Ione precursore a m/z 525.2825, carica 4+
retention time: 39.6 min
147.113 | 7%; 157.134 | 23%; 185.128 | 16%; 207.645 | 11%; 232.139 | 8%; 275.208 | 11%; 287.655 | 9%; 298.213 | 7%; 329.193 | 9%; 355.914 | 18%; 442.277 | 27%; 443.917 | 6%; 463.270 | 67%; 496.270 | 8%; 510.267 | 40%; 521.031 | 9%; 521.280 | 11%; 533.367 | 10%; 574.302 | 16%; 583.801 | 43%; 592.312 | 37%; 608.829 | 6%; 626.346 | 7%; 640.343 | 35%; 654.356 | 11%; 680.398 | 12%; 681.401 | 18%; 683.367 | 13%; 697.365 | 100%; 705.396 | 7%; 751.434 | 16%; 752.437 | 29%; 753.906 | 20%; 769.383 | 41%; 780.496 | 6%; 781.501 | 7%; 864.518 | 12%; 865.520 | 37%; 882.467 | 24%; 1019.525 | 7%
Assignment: ARTLPDDLHFLNLEGMKK
P(correct): 99%
Mods: none
Molecular formula: C93H152N26O27S
Error: -1.5 ppm
Share of listed intensity explained: 69%
Bond coverage: 13 of 17
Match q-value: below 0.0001
Order taken from the database: A1-T3, P5-D6, G15-M16
Peak assignments:
- y1, 147.113
- y2, 275.208
- y4, 463.270
- y4 2+, 232.139
- y5, 592.312
- y6, 705.396
- y10 2+, 608.829
- y11 3+, 443.917
- b3, 329.193
- b4, 442.277
- b6, 654.356
- b7, 769.383
- b8, 882.467
- b9, 1019.525
- b9 2+, 510.267
- b10 2+, 583.801
- b11 2+, 640.343
- b12 2+, 697.365
- b13 2+, 753.906
- y5-H2O, 574.302
- y5-H2O 2+, 287.655
- p-NH3 4+, 521.031
- p-NH3 4+ iso1, 521.280

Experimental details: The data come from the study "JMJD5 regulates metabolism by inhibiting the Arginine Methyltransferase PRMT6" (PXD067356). The study covers Homo sapiens and Mus musculus. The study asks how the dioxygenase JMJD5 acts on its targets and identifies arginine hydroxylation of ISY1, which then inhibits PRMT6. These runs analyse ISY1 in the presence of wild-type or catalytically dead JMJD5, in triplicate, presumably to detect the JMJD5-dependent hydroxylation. Recorded for this sample: genotype: JMJD5 catalytically dead mutant. Peptides were produced with trypsin as the protease. Spectra were acquired by HCD fragmentation; the instrument was Orbitrap Fusion Lumos.